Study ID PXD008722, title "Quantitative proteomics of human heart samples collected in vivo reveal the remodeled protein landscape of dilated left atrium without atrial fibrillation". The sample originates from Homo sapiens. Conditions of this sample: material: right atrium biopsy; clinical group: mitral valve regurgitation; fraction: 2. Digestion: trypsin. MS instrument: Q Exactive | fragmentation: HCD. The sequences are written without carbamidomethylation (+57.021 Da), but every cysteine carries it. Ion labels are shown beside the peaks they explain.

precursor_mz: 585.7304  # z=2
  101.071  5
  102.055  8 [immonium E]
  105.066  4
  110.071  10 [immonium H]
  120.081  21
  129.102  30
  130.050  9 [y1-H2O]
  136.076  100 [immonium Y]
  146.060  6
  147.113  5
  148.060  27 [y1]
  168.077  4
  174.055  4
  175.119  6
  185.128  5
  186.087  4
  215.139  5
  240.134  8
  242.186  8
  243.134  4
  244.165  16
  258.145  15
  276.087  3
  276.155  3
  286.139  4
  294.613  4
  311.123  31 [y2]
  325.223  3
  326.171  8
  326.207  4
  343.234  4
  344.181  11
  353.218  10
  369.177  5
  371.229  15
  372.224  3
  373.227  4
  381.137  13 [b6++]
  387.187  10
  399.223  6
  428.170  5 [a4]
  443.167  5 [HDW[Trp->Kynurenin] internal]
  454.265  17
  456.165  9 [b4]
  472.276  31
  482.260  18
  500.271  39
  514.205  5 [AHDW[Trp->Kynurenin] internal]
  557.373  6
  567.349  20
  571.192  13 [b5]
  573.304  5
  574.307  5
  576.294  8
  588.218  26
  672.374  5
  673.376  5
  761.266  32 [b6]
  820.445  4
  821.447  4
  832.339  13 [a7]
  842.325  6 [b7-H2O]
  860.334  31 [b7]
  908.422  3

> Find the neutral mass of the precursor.
Result 1169.446 Da; calc: (m/z − 1.00728) × 2.

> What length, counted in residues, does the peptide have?
It has 9 residues.

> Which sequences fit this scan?
SCAHDW[Trp->Kynurenin]VYE (fairly confident)

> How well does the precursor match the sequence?
Theory gives m/z 585.7297; the error is then +1.3 ppm.

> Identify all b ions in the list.
b4, b5, b6 and b7.

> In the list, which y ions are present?
y1 and y2.

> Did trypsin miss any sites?
Missed sites: 0.